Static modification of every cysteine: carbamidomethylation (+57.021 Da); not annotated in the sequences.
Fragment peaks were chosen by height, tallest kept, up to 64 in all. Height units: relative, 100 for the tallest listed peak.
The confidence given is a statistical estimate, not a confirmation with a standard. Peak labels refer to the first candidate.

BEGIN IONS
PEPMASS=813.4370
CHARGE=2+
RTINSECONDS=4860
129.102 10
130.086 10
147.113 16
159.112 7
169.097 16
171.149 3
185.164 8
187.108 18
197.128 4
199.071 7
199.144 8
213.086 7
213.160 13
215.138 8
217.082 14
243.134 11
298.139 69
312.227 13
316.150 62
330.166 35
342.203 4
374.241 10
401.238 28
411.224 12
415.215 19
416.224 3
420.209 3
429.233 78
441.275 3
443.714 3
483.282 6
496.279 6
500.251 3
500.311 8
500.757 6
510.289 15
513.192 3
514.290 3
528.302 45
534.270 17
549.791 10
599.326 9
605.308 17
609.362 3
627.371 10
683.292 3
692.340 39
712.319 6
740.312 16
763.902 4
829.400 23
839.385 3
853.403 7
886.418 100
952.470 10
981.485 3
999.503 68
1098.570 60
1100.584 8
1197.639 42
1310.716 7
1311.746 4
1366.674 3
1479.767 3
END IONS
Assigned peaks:
- y1-H2O, 129.102
- y1-NH3, 130.086
- y1, 147.113
- a2, 159.112
- b2-H2O, 169.097
- internal VV-CO, 171.149
- internal IV-CO, 185.164
- b2, 187.108
- internal SE-H2O, 199.071
- internal VV, 199.144
- internal IV, 213.160
- internal EI-CO, 215.138
- internal SE, 217.082
- internal EI, 243.134
- b3-H2O, 298.139
- internal IVV, 312.227
- b3, 316.150
- internal SEI, 330.166
- internal EIV, 342.203
- y4, 374.241
- a4, 401.238
- b4-H2O, 411.224
- b4, 429.233
- y9^2+, 443.714
- y10^2+, 500.251
- a5, 500.311
- b5-H2O, 510.289
- b5, 528.302
- y5, 534.270
- y11^2+, 549.791
- y12^2+, 599.326
- y6, 605.308
- b6-H2O, 609.362
- b6, 627.371
- y7, 692.340
- y15^2+, 763.902
- y8, 829.400
- y9, 886.418
- y10-H2O, 981.485
- y10, 999.503
- y11, 1098.570
- y12, 1197.639
- y13, 1310.716
- b14, 1366.674
- b15, 1479.767
Best candidate: VSEIVVIGHSACGGIK (secure, 99%)
Mods: only the fixed ones | Elemental formula: C70H120N20O22S | Theoretical neutral mass: 1624.8607 Da | Precursor mass error: -0.8 ppm | Matched intensity: 89% | Backbone bonds with an ion: 14 of 15 | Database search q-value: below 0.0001 | Measured neutral mass: 1624.859 Da | Order taken from the database: none

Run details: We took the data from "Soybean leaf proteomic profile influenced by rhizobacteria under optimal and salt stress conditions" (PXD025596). The sample was sourced from Glycine max. Leaf protein extracted with a plant total protein kit after methanol/acetone washes, tryptic digestion, shotgun LC-MS/MS on Orbitrap, Mascot search against soybean RefSeq. Conditions of this sample: material: leaf; setting: growth chamber, vermiculite; time: 28 days after planting. The proteins had been digested by trypsin. Analysis was carried out on Q Exactive HF.